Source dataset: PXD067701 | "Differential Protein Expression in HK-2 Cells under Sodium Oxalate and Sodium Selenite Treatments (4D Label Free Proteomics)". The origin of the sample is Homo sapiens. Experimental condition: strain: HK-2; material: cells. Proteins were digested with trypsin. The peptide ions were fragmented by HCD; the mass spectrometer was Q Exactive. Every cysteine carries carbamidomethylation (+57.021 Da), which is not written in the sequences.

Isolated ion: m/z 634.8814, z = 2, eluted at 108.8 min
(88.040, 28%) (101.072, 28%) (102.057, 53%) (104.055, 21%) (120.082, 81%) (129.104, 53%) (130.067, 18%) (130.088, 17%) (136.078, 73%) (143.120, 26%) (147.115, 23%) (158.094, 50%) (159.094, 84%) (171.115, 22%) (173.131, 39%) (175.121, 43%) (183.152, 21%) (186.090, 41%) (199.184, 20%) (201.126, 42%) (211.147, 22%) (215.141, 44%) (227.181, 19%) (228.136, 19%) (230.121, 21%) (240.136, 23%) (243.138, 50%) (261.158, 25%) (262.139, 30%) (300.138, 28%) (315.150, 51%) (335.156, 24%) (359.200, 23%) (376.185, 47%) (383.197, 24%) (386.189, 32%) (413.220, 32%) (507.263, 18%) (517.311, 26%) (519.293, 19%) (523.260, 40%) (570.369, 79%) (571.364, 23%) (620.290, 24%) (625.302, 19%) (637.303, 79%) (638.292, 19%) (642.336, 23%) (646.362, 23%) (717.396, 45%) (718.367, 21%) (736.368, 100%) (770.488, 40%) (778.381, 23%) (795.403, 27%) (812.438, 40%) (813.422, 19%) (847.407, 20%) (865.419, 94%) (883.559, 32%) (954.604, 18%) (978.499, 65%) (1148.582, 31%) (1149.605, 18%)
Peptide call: AGWALSIPLVNK 99%
Modifications: none | Bond coverage: 6 of 11 | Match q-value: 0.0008 | Protein: Beta-1,3-glucosyltransferase (B3GLCT, Q6Y288) | Peptide ends: one end was not made by the enzyme | Order not shown by the fragments: A1-W3, S6-I7, P8-V10
Peak annotations:
101.072,a2
129.104,y1-H2O
130.088,y1-NH3
147.115,y1
159.094,immonium W
261.158,y2
315.150,b3
386.189,b4
570.369,y5
770.488,y7
883.559,y8
954.604,y9